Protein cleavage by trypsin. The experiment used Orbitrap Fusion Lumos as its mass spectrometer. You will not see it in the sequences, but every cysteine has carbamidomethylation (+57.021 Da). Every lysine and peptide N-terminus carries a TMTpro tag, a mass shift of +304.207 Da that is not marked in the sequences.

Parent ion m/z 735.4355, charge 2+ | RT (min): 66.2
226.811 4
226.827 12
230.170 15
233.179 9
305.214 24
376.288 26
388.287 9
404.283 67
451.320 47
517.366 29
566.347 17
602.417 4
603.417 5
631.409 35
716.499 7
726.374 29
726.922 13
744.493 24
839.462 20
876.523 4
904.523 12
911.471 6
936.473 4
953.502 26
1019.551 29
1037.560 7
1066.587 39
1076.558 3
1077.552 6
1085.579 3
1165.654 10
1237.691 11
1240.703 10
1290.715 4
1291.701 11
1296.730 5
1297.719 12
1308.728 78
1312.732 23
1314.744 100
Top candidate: VLNLCDK (0.99)
Formula: C52[13C]14H114N12[15N]4O18S; Matched intensity: 57%; Bond coverage: 6 of 6; Neutral mass: 1468.856 Da; Stretches of unproven order: none
Fragment annotation:
- y1, 451.320
- y2, 566.347
- y3, 726.374
- y4, 839.462
- y5, 953.502
- y6, 1066.587
- b1, 404.283
- b2, 517.366
- b3, 631.409
- b4, 744.493
- b5, 904.523
- b6, 1019.551
- y5-NH3, 936.473
- a1, 376.288
- a3, 603.417
- a4, 716.499
- a5, 876.523
- parent-NH3²⁺, 726.922
- tag ion, 305.214